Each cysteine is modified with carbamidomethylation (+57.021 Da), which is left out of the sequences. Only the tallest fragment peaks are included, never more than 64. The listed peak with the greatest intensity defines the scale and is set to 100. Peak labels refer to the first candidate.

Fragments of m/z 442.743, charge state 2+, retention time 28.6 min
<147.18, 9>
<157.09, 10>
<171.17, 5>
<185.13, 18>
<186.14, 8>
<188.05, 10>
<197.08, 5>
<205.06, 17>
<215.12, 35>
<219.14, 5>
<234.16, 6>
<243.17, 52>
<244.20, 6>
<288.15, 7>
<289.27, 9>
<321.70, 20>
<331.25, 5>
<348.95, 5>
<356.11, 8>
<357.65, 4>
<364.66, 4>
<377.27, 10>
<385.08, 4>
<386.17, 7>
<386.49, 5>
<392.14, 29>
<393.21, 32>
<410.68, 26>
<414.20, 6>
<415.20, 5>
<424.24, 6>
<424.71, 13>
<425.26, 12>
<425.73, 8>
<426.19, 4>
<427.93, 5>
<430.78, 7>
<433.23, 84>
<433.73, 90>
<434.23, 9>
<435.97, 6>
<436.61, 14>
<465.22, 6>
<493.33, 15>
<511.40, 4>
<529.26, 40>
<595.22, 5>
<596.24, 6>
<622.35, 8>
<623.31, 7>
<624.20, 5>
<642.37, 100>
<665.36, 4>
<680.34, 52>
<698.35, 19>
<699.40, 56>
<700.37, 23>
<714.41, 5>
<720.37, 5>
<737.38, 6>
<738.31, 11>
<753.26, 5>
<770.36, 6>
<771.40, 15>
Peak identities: 642.37 -> y6, 433.73 -> prec-H2O++, 243.17 -> b2, 529.26 -> y5, 215.12 -> a2, 392.14 -> y4, 321.70 -> y6++, 771.40 -> y7, 493.33 -> b4, 738.31 -> b7, 147.18 -> y1, 386.17 -> y7++, 234.16 -> y2, 720.37 -> b7-H2O
Call: LEIHGTSK
Confidence: 99%
Modifications: none
Chemical formula: C38H65N11O13
Calculated mass: 883.4763 Da
Share of listed intensity explained: 42%
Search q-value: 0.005
Cleavage: one end was not made by the enzyme

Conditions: Taxonomy: Prymnesium parvum. Recorded for this sample: strain: 12B1; material: lyophilized cell pellet; extract: tryptic peptides (urea/SDS lysate). The digest was prepared with trypsin. Spectra were recorded on Orbitrap Fusion using CID fragmentation. The fragment scans are low resolution (about ±0.5 m/z).